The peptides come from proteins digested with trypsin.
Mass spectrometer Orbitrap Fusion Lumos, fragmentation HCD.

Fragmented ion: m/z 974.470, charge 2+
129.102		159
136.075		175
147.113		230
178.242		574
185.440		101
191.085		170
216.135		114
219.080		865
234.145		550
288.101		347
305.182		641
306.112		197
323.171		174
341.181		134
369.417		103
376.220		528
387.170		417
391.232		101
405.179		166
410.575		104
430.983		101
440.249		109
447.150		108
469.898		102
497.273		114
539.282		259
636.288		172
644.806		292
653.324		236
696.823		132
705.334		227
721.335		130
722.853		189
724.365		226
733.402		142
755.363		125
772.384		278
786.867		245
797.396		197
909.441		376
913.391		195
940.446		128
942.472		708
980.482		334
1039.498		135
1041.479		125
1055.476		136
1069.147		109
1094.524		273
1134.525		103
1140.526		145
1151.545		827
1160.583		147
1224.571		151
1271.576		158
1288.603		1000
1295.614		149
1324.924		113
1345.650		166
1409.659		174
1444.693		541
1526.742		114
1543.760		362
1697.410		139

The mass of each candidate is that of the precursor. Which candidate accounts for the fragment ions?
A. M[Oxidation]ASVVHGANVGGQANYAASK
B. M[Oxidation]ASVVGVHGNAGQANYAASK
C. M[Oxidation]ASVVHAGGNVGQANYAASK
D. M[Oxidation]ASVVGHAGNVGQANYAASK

Pick B, M[Oxidation]ASVVGVHGNAGQANYAASK. Matched ions (b and y): 21 for A, 27 for B, 22 for C and 22 for D.

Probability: 98%
Marked peaks: 147.113 (y1), 234.145 (y2), 305.182 (y3), 376.220 (y4), 539.282 (y5), 653.324 (y6), 724.365 (y7), 909.441 (y9), 980.482 (y10), 1094.524 (y11), 1151.545 (y12), 1288.603 (y13), 644.806 (y13^2), 1444.693 (y15), 722.853 (y15^2), 1543.760 (y16), 772.384 (y16^2), 219.080 (b2), 306.112 (b3), 405.179 (b4), 797.396 (b8), 1039.498 (b11), 1224.571 (b13), 1295.614 (b14), 1409.659 (b15), 705.334 (b15^2), 786.867 (b16^2), 129.102 (y1-H2O), 216.135 (y2-H2O), 1134.525 (y12-NH3), 1271.576 (y13-NH3), 1526.742 (y16-NH3), 288.101 (b3-H2O), 341.181 (b4-CH4SO), 387.170 (b4-H2O), 440.249 (b5-CH4SO), 497.273 (b6-CH4SO), 733.402 (b8-CH4SO), 1160.583 (b13-CH4SO), 696.823 (b15-NH3^2), 191.085 (a2), 942.472 (precursor-CH4SO^2), 136.075 (imm(Y))